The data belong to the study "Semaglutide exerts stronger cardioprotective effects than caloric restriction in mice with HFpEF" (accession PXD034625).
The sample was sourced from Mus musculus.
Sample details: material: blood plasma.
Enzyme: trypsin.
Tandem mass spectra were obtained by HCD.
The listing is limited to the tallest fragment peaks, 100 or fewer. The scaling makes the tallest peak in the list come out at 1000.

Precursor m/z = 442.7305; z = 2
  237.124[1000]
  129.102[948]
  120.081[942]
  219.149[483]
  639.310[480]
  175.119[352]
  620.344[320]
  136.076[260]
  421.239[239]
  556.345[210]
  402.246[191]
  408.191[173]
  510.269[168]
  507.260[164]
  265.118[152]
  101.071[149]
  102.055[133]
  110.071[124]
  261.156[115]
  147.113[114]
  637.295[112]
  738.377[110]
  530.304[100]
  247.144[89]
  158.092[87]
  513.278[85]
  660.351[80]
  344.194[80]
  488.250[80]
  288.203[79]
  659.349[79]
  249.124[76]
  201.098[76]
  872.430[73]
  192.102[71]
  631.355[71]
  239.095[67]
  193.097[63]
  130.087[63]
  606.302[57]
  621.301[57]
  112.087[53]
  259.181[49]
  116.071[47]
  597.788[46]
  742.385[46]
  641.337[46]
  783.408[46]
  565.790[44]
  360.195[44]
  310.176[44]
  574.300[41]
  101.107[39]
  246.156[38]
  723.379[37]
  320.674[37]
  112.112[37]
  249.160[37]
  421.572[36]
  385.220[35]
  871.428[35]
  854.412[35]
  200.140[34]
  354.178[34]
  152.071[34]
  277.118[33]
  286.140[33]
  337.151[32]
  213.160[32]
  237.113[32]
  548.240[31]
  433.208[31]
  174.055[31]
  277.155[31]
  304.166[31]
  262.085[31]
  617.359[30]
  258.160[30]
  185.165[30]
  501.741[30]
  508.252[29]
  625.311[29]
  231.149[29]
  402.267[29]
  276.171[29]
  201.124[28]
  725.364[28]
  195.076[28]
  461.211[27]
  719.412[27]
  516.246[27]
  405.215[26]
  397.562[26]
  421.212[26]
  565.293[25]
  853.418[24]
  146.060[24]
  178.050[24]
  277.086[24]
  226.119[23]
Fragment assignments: 147.113 [y1+ +K]; 261.156 [y2+ +N]; 408.191 [y3+ +M(ox)]; 507.260 [y4+ +V]; 620.344 [y5+ +L]; 783.408 [y6+ +Y]; 265.118 [b2+ +TY]; 129.102 [y1-H2O+]; 130.087 [y1-NH3+]; 344.194 [y3-CH4SO+]; 556.345 [y5-CH4SO+]; 719.412 [y6-CH4SO+]; 360.195 [b3-H2O+]; 606.302 [b5-H2O+]; 237.124 [a2+]; 101.107 [imm. K]; 136.076 [imm. Y]
Putative peptide: TYLVM(ox)NK
ID confidence: almost certain, 99%
Competing matches: none in contention
Modified residues: oxidation on M5
Formula: C39H65N9O12S
Source protein: Complement C3 (C3, P01027)
Protein positions: 491-497
Neutral mass: 883.446 Da
Cleavage: one end was not made by the enzyme